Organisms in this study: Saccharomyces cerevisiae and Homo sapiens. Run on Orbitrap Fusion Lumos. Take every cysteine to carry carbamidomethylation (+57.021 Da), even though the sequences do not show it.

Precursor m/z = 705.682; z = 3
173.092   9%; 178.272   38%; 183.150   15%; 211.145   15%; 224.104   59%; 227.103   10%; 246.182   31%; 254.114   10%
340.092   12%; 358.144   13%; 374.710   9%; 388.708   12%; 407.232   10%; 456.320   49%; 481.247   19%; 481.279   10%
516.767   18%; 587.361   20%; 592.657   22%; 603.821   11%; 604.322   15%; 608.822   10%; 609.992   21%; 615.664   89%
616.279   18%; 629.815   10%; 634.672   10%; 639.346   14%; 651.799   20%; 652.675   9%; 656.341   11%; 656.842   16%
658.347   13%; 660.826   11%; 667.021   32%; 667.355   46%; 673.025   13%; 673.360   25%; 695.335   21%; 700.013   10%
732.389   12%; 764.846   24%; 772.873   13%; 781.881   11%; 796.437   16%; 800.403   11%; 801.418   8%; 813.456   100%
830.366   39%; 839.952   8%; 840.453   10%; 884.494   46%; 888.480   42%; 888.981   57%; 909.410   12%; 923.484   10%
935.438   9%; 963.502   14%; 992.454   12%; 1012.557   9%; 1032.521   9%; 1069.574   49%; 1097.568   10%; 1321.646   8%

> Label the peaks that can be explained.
{"246.182": "y2 +VK", "456.320": "y4 +PL", "587.361": "y5 +M", "813.456": "y7 +PE", "407.232": "y7(2+)", "884.494": "y8 +A", "1012.557": "y9 +Q", "1069.574": "y10 +G", "603.821": "y11(2+) +H", "732.389": "y14(2+) +SVA", "796.437": "y15(2+) +K", "839.952": "y16(2+) +S", "888.480": "y17(2+) +P", "592.657": "y17(3+)", "173.092": "b2 +AT", "340.092": "b3 +S(ph)", "909.410": "b9", "616.279": "b12(2+) +HGQ", "651.799": "b13(2+) +A", "764.846": "b15(2+) +PE", "830.366": "b16(2+) +M", "935.438": "b18(2+) +PL", "673.025": "prec-98(3+)", "700.013": "prec-17(3+)", "183.150": "int PL-28", "211.145": "int PL", "227.103": "int PE", "358.144": "int PEM", "667.355": "int PEMPLV", "604.322": "y11(2+) M+1", "673.360": "prec-98(3+) M+1", "840.453": "y16(2+) M+1", "888.981": "y17(2+) M+1"}

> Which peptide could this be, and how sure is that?
ATS(ph)PSKSVAHGQAPEMPLVK
Confidence in the match: strong, 95%